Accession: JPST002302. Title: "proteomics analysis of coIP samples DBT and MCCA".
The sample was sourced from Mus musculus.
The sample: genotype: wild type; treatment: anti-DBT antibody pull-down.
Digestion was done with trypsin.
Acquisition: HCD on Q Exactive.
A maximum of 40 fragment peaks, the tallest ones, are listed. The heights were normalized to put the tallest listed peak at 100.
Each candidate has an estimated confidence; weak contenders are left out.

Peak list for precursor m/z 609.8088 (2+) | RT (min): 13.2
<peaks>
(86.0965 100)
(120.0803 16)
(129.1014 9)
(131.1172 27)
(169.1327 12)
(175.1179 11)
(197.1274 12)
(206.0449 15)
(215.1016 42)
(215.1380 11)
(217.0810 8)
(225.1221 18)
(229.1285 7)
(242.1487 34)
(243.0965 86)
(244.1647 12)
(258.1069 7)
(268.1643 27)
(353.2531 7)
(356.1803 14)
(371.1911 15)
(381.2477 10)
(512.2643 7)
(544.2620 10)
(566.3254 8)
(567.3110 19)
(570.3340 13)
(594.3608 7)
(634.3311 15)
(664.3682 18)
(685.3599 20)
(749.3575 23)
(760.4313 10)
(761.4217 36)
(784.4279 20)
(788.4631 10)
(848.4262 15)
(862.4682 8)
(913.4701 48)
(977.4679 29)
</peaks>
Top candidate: IQEVDAQM[Oxidation]LR
Confidence in the match: confident, 99%
Modifications: oxidation on M8; Elemental formula: C50H87N15O18S; Mass error: -3.6 ppm; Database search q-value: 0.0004; From protein: Cytochrome b-c1 complex subunit 1, mitochondrial (Uqcrc1, Q9CZ13)
Explained peaks: 86.0965: imm. L/I, 913.4701: y8-CH4SO, 242.1487: b2, 977.4679: y8, 749.3575: y6, 685.3599: y6-CH4SO, 784.4279: y7-CH4SO, 225.1221: b2-NH3, 634.3311: y5, 848.4262: y7, 371.1911: b3, 570.3340: y5-CH4SO, 175.1179: y1, 544.2620: y9-H2O²⁺